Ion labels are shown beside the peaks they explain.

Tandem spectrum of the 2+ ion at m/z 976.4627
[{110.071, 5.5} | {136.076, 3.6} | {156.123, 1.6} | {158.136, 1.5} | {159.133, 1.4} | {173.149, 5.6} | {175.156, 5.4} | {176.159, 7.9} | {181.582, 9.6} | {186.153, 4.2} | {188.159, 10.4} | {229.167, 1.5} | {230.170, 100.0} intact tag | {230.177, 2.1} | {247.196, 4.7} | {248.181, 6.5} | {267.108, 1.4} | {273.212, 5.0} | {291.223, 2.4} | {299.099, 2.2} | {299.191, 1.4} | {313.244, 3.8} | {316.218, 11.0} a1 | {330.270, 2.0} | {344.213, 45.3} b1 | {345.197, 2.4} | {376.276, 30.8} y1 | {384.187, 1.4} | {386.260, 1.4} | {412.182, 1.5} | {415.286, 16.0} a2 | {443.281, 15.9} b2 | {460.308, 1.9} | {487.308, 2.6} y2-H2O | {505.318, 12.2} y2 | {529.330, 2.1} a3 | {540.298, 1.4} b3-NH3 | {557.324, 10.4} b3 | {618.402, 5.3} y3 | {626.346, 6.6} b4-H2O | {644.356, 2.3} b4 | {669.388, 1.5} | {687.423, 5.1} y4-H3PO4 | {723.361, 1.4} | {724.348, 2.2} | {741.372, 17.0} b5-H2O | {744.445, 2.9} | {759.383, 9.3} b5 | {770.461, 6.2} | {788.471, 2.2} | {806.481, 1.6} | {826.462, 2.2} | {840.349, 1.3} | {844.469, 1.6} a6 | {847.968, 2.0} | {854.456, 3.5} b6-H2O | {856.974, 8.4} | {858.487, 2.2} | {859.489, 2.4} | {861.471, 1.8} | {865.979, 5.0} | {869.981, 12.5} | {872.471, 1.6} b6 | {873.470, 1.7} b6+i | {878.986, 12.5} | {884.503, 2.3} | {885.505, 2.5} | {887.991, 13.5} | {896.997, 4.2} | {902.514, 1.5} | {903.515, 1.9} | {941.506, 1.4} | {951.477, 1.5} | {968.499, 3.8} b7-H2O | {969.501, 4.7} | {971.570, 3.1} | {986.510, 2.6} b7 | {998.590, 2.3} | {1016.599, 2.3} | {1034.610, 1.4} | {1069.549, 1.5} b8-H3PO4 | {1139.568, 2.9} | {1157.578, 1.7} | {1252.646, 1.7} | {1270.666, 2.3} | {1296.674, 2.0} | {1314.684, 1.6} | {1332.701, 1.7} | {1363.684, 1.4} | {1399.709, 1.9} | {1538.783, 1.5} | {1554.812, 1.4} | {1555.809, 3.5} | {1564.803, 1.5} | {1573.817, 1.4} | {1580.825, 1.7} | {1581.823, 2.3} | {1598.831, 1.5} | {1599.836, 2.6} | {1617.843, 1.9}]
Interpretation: (tmt)-NVNSDINT(ph)S(ph)IEK(tmt) 0.65; or (tmt)-NVNS(ph)DINTS(ph)IEK(tmt) 0.30
The peaks do not settle the modification site.
Observed mass: 1950.911 Da

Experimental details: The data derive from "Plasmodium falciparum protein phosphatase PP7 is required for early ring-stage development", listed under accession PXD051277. This sample is of Plasmodium falciparum 3D7 origin. Saponin-lysed schizont pellets, urea lysis, LysC/trypsin digestion, TMT10plex labelling and pooling, SMOAC (TiO2 then Fe-NTA) phosphopeptide enrichment, basic reversed-phase fractionation; Orbitrap Eclipse with HCD MS2 or SPS-MS3 acquisition. Sample conditions: strain: 3D7 DiCre PP7-HA:loxP; material: schizonts (saponin-lysed parasite pellet); medium: RPMI 1640 with Albumax II in human erythrocytes; extract: SMOAC phosphopeptide enrichment, basic reversed-phase fractionation; tmt channels: vehicle (DMSO) vs rapamycin-induced PP7 disruption, 5 each; fraction: fraction 4. Digestion of the proteins employed trypsin. The fragmentation method was HCD, and the measurements were made on Orbitrap Eclipse.